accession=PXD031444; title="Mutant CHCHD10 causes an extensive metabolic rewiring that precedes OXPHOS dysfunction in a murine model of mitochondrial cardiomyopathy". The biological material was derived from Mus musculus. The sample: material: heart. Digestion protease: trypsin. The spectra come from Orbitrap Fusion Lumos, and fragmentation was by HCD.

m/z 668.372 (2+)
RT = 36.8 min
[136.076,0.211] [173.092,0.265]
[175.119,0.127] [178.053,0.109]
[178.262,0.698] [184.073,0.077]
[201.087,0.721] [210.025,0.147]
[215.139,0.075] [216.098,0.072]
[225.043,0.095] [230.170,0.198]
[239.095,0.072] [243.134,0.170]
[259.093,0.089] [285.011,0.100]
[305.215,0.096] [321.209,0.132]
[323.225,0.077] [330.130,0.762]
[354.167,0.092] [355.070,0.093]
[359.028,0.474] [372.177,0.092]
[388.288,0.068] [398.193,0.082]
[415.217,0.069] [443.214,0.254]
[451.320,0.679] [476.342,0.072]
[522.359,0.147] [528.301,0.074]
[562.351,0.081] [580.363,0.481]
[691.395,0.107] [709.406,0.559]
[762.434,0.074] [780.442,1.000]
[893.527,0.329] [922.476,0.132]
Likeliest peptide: AEELLAEEK(+304.21), 0.99
Elemental formula: C52[13C]7H99N11[15N]2O21; Monoisotopic mass: 1334.7254 Da; Bond coverage: 7 of 8; Protein match: Dynamin-1-like protein (Dnm1l, Q8K1M6); Protein positions: 598-606; Taxon: Mus musculus; Neutral mass: 1334.729 Da; Residues whose order the peaks leave open: A1-E2
Matched peaks: 173.092 a2, 201.087 b2, 215.139 EL-CO internal, 243.134 EL internal, 259.093 EE internal, 305.215 tag ion, 330.130 b3, 354.167 EEL-H2O internal, 372.177 EEL internal, 415.217 a4, 443.214 b4, 451.320 y1, 562.351 y2-H2O, 580.363 y2, 691.395 y3-H2O, 709.406 y3, 762.434 y4-H2O, 780.442 y4, 893.527 y5